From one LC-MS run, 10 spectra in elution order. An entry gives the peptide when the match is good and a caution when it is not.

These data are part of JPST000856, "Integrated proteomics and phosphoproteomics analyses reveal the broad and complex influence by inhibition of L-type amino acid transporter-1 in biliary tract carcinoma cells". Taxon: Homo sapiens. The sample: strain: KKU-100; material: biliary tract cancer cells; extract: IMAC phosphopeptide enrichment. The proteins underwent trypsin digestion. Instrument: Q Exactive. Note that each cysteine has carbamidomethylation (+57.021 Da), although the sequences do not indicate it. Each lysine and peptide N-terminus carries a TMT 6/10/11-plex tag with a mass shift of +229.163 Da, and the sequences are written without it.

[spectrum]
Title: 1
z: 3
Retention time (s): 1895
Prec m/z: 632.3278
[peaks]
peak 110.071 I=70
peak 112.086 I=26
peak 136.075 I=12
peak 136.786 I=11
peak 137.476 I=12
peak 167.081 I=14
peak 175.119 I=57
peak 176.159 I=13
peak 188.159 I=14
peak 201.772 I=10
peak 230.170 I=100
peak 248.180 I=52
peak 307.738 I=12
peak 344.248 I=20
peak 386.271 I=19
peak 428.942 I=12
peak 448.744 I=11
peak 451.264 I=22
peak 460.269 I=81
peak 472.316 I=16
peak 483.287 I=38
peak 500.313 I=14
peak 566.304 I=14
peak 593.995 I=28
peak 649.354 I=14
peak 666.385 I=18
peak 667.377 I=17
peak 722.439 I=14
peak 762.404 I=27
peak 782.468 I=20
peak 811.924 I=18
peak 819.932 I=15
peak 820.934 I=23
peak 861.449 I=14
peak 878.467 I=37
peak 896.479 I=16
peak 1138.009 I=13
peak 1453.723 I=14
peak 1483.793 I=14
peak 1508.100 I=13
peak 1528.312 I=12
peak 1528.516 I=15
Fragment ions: 110.071 imm(H), 112.086 imm(R-NH3), 136.075 imm(Y), 175.119 y1, 230.170 intact tag, 386.271 b1, 451.264 y5-H2O^2+, 460.269 y5^2+, 472.316 a2, 483.287 b2-NH3, 500.313 b2, 566.304 y7^2+, 666.385 b4-H3PO4, 782.468 y4, 878.467 b6-H3PO4
Top candidate: RNPS(+79.97)PDHSYKR
Probability correct: 90%
Alternatives: RNPSPDHS(+79.97)YKR, 5%
These differ only in where the modification sits.
Monoisotopic mass: 1893.9616 Da
Precursor mass error: -0.0 ppm
Share of listed intensity explained: 55%
Cleavages seen: 6 of 10
Measured neutral mass: 1893.962 Da
Order not shown by the fragments: P3-S4, P5-D6, S8-K10

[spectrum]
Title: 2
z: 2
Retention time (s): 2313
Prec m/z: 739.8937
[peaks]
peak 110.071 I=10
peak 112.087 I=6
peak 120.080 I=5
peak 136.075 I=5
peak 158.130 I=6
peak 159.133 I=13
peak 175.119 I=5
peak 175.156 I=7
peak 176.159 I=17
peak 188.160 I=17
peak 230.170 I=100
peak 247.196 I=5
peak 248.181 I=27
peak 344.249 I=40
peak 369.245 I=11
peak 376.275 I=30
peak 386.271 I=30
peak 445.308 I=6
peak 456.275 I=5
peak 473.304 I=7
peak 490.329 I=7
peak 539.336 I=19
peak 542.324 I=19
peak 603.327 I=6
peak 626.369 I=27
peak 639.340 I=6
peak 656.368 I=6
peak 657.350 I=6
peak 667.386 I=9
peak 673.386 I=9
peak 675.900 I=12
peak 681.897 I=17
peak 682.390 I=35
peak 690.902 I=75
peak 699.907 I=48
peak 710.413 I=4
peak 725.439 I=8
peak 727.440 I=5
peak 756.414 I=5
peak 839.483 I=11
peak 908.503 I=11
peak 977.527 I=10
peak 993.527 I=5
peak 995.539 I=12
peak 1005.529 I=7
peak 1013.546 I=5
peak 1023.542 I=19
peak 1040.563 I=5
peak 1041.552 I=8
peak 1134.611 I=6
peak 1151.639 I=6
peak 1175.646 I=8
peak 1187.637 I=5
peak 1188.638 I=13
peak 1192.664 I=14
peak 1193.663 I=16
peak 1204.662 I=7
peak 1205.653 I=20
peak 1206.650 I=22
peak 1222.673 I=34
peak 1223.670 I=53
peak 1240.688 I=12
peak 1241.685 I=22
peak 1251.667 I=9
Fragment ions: 112.087 imm(R-NH3), 136.075 imm(Y), 230.170 intact tag, 376.275 y1, 386.271 b1, 445.308 a2, 456.275 b2-NH3, 473.304 b2, 539.336 y2, 542.324 b3-H3PO4, 626.369 y3, 656.368 b4-H3PO4, 690.902 p-H3PO4^2+, 725.439 y4, 839.483 y5, 908.503 y6-H3PO4, 995.539 y7-H3PO4, 1005.529 b7-H3PO4
Top candidate: RSS(+79.97)NVSYK
Probability correct: 98%
Monoisotopic mass: 1477.7696 Da
Precursor mass error: +2.2 ppm
Share of listed intensity explained: 38%
Cleavages seen: 7 of 7
Measured neutral mass: 1477.773 Da
Order not shown by the fragments: none

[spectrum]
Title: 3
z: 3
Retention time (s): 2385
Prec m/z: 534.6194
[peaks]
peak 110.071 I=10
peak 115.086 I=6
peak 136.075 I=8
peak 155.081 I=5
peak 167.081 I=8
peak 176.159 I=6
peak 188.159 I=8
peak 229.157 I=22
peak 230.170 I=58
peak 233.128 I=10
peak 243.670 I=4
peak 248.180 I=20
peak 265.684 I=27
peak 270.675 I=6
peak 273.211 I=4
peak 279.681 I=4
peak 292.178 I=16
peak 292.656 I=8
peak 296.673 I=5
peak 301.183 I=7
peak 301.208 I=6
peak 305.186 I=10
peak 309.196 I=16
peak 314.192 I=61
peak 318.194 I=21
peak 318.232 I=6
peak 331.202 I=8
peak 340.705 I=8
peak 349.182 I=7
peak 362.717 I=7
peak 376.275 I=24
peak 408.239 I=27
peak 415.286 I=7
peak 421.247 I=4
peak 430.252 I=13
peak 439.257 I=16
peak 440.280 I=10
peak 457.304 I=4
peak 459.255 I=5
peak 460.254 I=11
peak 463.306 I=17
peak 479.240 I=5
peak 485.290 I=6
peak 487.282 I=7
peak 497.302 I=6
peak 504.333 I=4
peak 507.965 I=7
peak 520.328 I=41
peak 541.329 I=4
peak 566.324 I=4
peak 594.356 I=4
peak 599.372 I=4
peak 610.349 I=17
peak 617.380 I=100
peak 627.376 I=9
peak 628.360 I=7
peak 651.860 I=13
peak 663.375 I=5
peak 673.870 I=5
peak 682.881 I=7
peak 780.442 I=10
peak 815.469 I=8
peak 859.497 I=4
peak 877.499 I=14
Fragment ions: 136.075 imm(Y), 155.081 internal PG, 229.157 b2^2+, 230.170 intact tag, 270.675 b3-H2O^2+, 273.211 a1, 279.681 b3^2+, 301.208 b1, 309.196 y4^2+, 314.192 b4-H3PO4^2+, 362.717 b5-H3PO4^2+, 376.275 y1, 440.280 b2-NH3, 457.304 b2, 463.306 y2, 520.328 y3, 541.329 b3-NH3, 599.372 y4-H2O, 617.380 y4, 627.376 b4-H3PO4, 780.442 y5, 877.499 y6
Top candidate: ARTS(+79.97)PYPGSK
Probability correct: 95%
Alternatives: ART(+79.97)SPYPGSK, 5%
These differ only in where the modification sits.
Monoisotopic mass: 1600.8380 Da
Precursor mass error: -1.0 ppm
Share of listed intensity explained: 53%
Cleavages seen: 9 of 9
Measured neutral mass: 1600.836 Da
Order not shown by the fragments: none

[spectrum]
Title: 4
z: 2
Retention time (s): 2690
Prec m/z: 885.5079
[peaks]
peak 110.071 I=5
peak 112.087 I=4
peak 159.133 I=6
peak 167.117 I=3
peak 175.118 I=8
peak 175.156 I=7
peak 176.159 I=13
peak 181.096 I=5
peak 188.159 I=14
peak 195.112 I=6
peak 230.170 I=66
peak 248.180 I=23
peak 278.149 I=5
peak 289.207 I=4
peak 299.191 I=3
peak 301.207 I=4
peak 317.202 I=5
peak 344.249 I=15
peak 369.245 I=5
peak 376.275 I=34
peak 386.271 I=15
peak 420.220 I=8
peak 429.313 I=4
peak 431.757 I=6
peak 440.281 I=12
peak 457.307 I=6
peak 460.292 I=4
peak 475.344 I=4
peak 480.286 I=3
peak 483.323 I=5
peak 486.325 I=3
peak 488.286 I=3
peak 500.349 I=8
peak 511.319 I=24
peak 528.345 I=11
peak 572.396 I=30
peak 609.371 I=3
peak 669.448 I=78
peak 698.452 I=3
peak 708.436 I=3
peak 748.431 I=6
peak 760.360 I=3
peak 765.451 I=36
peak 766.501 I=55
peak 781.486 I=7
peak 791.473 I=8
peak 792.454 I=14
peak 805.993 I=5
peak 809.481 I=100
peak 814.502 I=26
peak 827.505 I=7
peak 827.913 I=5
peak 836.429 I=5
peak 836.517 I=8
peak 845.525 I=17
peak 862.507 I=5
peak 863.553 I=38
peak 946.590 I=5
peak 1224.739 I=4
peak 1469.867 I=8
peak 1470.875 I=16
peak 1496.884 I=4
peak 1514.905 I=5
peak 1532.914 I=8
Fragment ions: 112.087 imm(R-NH3), 167.117 internal PP-CO, 195.112 internal PP, 230.170 intact tag, 376.275 y1, 386.271 b1, 429.313 a2, 440.281 b2-NH3, 457.307 b2, 475.344 y2, 488.286 internal PPPPV, 500.349 a3, 511.319 b3-NH3, 528.345 b3, 572.396 y3, 669.448 y4, 708.436 b5-H2O, 766.501 y5, 809.481 b6-H3PO4, 836.517 p-H3PO4^2+, 863.553 y6, 946.590 y7-H3PO4
Top candidate: RAAPTT(+79.97)PPPPVK
Probability correct: 95%
Monoisotopic mass: 1769.0007 Da
Precursor mass error: +0.3 ppm
Share of listed intensity explained: 60%
Cleavages seen: 9 of 11
Measured neutral mass: 1769.001 Da
Order not shown by the fragments: P4-T6

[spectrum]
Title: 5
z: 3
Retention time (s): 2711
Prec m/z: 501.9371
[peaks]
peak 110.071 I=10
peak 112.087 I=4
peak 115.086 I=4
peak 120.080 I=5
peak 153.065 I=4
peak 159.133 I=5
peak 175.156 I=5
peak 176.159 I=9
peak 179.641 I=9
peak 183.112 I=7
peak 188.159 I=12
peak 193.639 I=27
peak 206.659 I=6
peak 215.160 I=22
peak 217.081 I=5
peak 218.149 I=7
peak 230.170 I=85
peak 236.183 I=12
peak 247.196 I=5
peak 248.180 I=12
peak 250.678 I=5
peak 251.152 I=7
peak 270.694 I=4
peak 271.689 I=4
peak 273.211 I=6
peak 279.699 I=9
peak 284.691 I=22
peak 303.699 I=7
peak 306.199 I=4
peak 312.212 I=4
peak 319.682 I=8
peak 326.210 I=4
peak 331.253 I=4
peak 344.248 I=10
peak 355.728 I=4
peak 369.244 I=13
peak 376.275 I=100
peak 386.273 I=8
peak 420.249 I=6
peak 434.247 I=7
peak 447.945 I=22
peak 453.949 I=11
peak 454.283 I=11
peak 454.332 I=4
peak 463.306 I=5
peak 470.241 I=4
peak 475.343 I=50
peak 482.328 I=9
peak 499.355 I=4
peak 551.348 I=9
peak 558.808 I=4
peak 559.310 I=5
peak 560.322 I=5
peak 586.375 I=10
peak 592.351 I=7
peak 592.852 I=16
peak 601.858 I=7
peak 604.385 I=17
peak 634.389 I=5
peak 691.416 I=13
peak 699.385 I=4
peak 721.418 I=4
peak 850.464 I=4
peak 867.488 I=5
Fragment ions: 112.087 imm(R-NH3), 193.639 b1^2+, 230.170 intact tag, 284.691 b3-H3PO4^2+, 376.275 y1, 386.273 b1, 475.343 y2, 482.328 b2-NH3, 499.355 b2, 586.375 y3-H2O, 604.385 y3, 691.416 y4
Top candidate: RLS(+79.97)M(+15.99)SEVK
Probability correct: 99%
Monoisotopic mass: 1502.7934 Da
Precursor mass error: -2.6 ppm
Share of listed intensity explained: 48%
Cleavages seen: 6 of 7
Measured neutral mass: 1502.789 Da
Order not shown by the fragments: S3-M4

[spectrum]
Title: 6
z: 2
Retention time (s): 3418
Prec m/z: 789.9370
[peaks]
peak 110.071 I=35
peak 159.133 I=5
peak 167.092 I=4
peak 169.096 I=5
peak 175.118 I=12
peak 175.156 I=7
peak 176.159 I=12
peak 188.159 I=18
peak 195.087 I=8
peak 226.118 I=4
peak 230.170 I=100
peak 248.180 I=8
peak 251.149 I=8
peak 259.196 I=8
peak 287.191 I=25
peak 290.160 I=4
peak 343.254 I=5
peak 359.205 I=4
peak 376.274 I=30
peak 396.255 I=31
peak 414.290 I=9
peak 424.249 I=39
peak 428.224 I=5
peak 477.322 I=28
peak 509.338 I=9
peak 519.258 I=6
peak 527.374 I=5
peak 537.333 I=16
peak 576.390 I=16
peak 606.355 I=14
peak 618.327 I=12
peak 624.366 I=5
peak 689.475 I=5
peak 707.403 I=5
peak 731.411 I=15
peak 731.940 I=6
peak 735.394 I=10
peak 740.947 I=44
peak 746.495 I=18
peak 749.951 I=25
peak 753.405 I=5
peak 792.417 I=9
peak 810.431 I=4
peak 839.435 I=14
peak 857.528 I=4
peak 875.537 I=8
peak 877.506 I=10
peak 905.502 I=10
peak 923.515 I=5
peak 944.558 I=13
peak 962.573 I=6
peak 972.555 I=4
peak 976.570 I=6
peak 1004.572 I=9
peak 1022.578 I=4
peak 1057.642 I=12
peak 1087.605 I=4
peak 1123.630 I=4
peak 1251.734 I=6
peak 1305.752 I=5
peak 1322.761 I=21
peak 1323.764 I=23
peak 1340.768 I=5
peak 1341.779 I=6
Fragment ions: 110.071 imm(H), 230.170 intact tag, 251.149 internal HL, 259.196 a1, 287.191 b1, 376.274 y1, 396.255 a2, 424.249 b2, 477.322 y2, 509.338 a3, 537.333 b3, 576.390 y3, 606.355 b4-H3PO4, 689.475 y4, 735.394 b5-H3PO4, 740.947 p-H3PO4^2+, 746.495 y5, 792.417 b6-H3PO4, 857.528 y6-H2O, 875.537 y6, 905.502 b7-H3PO4, 944.558 y7-H3PO4, 1004.572 b8-H3PO4, 1057.642 y8-H3PO4
Top candidate: GHLS(+79.97)EGLVTK
Probability correct: 99%
Monoisotopic mass: 1577.8584 Da
Precursor mass error: +0.7 ppm
Share of listed intensity explained: 61%
Cleavages seen: 9 of 9
Measured neutral mass: 1577.859 Da
Order not shown by the fragments: none

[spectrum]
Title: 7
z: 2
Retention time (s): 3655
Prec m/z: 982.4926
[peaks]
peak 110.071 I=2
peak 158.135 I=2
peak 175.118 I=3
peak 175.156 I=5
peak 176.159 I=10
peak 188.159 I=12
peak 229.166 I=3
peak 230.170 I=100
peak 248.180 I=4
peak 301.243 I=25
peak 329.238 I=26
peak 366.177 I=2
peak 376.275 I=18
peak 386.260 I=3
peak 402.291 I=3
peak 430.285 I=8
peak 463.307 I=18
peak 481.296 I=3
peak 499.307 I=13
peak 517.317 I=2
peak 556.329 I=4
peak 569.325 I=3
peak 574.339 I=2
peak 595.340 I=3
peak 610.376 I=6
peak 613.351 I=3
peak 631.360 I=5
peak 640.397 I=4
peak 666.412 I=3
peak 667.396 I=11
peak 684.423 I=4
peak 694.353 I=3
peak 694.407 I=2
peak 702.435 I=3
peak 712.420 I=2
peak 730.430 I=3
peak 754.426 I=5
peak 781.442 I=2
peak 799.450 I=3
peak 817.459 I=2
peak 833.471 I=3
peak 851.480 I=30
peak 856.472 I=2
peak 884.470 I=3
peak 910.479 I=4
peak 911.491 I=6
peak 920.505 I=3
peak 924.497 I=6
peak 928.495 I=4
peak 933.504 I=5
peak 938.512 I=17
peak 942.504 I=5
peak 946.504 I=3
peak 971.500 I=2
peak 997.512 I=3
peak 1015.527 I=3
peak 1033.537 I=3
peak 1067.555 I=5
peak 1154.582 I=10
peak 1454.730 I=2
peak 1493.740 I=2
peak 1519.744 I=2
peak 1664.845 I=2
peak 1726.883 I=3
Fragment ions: 230.170 intact tag, 301.243 a1, 329.238 b1, 376.275 y1, 402.291 a2, 430.285 b2, 463.307 y2, 499.307 b3-H2O, 517.317 b3, 556.329 b4-H2O, 574.339 b4, 610.376 y3, 613.351 b5-H2O, 631.360 b5, 667.396 y4, 702.435 a6, 712.420 b6-H2O, 730.430 b6, 754.426 y5, 799.450 b7-H3PO4, 833.471 y6-H2O, 851.480 y6, 920.505 y7-H2O, 928.495 b8-H3PO4, 933.504 p-H3PO4^2+, 938.512 y7, 1015.527 b9-H3PO4, 1067.555 y8
Top candidate: VTSGGVS(+79.97)ESPSGFSK
Probability correct: 55%
Alternatives: VTSGGVSES(+79.97)PSGFSK, 45%
These differ only in where the modification sits.
Measured neutral mass: 1962.971 Da

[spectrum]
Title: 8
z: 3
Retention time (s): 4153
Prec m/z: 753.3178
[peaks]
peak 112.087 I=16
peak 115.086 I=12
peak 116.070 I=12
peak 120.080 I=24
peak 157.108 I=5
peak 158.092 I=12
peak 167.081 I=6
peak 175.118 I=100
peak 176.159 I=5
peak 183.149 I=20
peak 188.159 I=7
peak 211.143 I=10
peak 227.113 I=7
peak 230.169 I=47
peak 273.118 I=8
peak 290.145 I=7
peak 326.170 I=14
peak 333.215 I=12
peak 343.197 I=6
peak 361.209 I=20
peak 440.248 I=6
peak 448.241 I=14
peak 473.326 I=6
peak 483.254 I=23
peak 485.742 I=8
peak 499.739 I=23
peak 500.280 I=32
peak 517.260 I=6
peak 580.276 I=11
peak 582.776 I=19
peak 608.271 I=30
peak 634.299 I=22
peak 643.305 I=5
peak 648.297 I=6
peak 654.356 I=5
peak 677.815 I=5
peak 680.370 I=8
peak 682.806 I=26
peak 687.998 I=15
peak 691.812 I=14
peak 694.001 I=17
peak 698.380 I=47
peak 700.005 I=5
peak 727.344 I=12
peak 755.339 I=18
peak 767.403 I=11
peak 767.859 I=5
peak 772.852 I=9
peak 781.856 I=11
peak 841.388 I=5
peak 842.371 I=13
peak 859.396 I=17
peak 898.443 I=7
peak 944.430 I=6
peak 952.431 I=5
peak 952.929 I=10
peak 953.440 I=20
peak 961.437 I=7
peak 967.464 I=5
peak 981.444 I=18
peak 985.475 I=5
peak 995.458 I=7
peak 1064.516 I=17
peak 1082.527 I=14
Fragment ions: 112.087 imm(R-NH3), 120.080 imm(F), 157.108 y1-H2O, 158.092 y1-NH3, 175.118 y1, 183.149 internal PL-CO, 211.143 internal PL, 230.169 intact tag, 273.118 y2-NH3, 290.145 y2, 326.170 internal PLD, 333.215 a1, 361.209 b1, 448.241 b2, 483.254 y4-NH3, 499.739 b6^2+, 500.280 y4, 580.276 a3, 582.776 b8-H3PO4^2+, 608.271 b3, 648.297 b9-H3PO4^2+, 680.370 y6-H2O, 698.380 y6, 727.344 a4, 755.339 b4, 767.403 y7-H3PO4, 842.371 b5, 898.443 y8-H3PO4, 981.444 b6-NH3
Top candidate: MSCFSRPS(+79.97)MS(+79.97)PTPLDR
Probability correct: 85%
Alternatives: MSCFSRPS(+79.97)MSPT(+79.97)PLDR, 5%
These differ only in where the modification sits.
Monoisotopic mass: 2256.9335 Da
Precursor mass error: -0.9 ppm
Share of listed intensity explained: 63%
Cleavages seen: 10 of 15
Measured neutral mass: 2256.932 Da
Order not shown by the fragments: P7-S10, P11-T12, P13-L14

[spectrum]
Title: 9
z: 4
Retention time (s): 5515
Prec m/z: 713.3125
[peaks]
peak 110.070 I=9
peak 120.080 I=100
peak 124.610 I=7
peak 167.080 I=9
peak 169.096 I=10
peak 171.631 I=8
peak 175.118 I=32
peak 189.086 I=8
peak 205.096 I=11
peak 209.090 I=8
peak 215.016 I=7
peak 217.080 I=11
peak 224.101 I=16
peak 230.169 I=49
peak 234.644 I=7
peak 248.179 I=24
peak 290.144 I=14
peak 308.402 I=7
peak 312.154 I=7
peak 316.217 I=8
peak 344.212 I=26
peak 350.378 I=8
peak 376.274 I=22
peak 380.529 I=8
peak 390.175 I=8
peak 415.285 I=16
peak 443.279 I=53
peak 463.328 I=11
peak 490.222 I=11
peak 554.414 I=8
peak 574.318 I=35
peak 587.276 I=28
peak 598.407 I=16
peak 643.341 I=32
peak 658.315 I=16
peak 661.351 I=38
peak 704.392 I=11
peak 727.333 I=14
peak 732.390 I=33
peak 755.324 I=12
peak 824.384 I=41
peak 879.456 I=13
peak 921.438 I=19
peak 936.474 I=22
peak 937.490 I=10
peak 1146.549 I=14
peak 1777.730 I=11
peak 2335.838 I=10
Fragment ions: 120.080 imm(F), 169.096 internal AP, 175.118 y1, 189.086 internal TD-CO, 205.096 internal FG, 217.080 internal TD, 230.169 intact tag, 290.144 y2, 316.217 a1, 344.212 b1, 415.285 a2, 443.279 b2, 490.222 y4, 574.318 b3, 587.276 y5, 643.341 b4-H2O, 658.315 y6, 661.351 b4, 704.392 a5, 727.333 y7-H3PO4, 732.390 b5, 824.384 y8-H3PO4, 879.456 b6, 921.438 y9-H3PO4, 936.474 b7
Top candidate: NVMSAFGLTDDQVS(+79.97)GPPS(+79.97)APAEDR
Probability correct: 80%
Alternatives: NVMSAFGLT(+79.97)DDQVSGPPS(+79.97)APAEDR, 20%
These differ only in where the modification sits.
Measured neutral mass: 2849.221 Da

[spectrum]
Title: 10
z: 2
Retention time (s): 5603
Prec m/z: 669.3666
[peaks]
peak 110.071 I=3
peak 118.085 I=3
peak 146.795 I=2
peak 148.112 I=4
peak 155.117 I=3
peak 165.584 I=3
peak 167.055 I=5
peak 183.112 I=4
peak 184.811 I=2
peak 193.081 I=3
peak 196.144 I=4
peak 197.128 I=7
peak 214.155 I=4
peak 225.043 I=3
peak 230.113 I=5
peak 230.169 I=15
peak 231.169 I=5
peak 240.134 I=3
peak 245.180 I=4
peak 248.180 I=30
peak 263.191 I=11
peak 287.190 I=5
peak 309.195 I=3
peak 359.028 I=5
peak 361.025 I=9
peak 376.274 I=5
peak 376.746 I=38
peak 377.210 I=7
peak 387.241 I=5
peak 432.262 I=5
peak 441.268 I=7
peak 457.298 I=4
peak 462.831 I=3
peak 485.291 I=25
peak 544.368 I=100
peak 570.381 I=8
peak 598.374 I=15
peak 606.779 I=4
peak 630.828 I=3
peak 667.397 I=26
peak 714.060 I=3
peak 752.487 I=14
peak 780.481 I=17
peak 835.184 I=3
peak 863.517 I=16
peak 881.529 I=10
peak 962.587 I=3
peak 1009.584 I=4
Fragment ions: 118.085 y1, 230.169 intact tag, 231.169 y2, 287.190 b1, 457.298 a3, 485.291 b3, 570.381 a4, 598.374 b4, 667.397 b5-H3PO4, 780.481 b6-H3PO4, 881.529 b7-H3PO4, 1009.584 b8-H3PO4
Top candidate: GPTIS(+79.97)LTQIV
Probability correct: 90%
Alternatives: GPTISLT(+79.97)QIV, 10%
These differ only in where the modification sits.
Monoisotopic mass: 1336.7206 Da
Precursor mass error: -1.5 ppm
Share of listed intensity explained: 29%
Cleavages seen: 5 of 9
Measured neutral mass: 1336.719 Da
Order not shown by the fragments: P2-T3, S5-Q8